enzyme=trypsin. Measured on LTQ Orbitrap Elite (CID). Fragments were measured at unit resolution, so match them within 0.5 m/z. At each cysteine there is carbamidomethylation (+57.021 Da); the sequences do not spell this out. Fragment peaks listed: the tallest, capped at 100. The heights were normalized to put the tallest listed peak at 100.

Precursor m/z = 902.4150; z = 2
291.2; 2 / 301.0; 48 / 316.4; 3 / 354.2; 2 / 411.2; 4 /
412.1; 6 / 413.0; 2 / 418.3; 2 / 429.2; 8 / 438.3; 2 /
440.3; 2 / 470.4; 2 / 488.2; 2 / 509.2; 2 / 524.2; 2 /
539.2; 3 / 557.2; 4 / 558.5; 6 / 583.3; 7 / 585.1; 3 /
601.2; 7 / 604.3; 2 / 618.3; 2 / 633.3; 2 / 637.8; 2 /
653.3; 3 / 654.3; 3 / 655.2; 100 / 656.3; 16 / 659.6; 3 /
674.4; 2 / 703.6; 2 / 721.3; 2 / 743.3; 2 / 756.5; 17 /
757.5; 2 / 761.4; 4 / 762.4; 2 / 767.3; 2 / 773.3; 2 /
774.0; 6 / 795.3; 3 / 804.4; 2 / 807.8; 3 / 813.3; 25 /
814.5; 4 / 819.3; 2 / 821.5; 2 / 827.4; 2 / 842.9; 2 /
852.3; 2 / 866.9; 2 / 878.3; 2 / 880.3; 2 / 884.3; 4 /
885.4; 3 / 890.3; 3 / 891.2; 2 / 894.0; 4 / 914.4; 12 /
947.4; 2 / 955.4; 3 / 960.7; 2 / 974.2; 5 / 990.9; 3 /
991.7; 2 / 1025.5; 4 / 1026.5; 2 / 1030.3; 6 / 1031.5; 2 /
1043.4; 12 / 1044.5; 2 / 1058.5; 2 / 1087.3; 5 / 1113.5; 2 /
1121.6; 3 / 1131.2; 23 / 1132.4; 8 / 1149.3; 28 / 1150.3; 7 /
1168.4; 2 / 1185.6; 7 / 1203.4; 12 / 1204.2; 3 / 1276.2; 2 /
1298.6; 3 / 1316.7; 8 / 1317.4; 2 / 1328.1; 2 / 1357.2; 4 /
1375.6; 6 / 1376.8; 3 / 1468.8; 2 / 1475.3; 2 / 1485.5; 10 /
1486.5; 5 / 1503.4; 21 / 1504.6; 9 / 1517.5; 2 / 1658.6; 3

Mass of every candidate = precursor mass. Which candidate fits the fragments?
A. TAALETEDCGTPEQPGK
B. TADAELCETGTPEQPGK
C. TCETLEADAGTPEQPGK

The answer is B.

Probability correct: 99%
Marked peaks: 301.0: y3; 411.2: y4-H2O; 412.1: y4-NH3; 413.0: y4-NH3+i; 429.2: y4; 583.3: b6-H2O; 601.2: b6; 655.2: y6; 656.3: y6+i; 743.3: b7-H2O; 756.5: y7; 757.5: y7+i; 761.4: b7; 762.4: b7+i; 795.3: y8-H2O; 813.3: y8; 890.3: b8; 914.4: y9; 1025.5: y10-H2O; 1030.3: b10-H2O; 1031.5: b10-H2O+i; 1043.4: y10; 1044.5: y10+i; 1131.2: b11-H2O; 1132.4: b11-H2O+i; 1149.3: b11; 1150.3: b11+i; 1203.4: y11; 1204.2: y11+i; 1298.6: y12-H2O; 1316.7: y12; 1375.6: b13; 1376.8: b13+i; 1485.5: b14-H2O; 1503.4: b14; 1504.6: b14+i